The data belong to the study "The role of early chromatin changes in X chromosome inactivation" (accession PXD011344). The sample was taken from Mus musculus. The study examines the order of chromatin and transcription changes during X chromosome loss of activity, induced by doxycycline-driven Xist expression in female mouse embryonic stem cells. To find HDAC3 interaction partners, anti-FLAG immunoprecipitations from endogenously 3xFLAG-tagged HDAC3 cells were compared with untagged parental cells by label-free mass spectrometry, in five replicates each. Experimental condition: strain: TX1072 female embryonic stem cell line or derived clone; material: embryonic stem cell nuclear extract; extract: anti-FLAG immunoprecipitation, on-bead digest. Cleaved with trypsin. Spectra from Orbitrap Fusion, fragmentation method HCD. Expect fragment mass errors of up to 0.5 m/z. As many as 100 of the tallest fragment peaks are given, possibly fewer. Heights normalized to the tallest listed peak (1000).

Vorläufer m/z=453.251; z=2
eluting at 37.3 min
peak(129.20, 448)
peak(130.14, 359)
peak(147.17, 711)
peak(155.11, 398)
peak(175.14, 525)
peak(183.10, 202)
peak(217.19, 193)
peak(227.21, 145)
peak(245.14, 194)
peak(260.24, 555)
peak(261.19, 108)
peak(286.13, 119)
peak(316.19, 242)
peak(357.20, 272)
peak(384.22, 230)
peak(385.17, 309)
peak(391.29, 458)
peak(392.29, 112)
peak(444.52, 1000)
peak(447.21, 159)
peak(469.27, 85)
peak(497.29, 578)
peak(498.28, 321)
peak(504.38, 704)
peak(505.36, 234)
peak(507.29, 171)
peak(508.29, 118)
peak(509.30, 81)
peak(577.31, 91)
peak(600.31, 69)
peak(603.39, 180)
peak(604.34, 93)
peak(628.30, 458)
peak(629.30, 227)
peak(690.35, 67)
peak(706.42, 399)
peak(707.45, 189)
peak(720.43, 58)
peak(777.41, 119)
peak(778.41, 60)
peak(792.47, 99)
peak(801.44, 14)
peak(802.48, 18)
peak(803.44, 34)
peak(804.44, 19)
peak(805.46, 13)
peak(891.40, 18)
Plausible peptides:
  QACVLMIK (confident)
Modifications: none
Calculated mass: 904.4874 Da
Cleavages seen: 7 of 7
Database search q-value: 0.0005
Organism: Mus musculus
Observed mass: 904.487 Da
Residues the ladder does not order: none
Identified fragments:
m/z 129.20: y1-18
m/z 147.17: y1
m/z 183.10: b2-17
m/z 260.24: y2
m/z 286.13: b3-17
m/z 384.22: b4-18
m/z 385.17: b4-17
m/z 391.29: y3
m/z 392.29: y3 isotope
m/z 444.52: precursor-18(2+)
m/z 497.29: b5-18
m/z 504.38: y4
m/z 505.36: y4 isotope
m/z 603.39: y5
m/z 604.34: y5 isotope
m/z 628.30: b6-18
m/z 706.42: y6
m/z 707.45: y6 isotope
m/z 777.41: y7
m/z 778.41: y7 isotope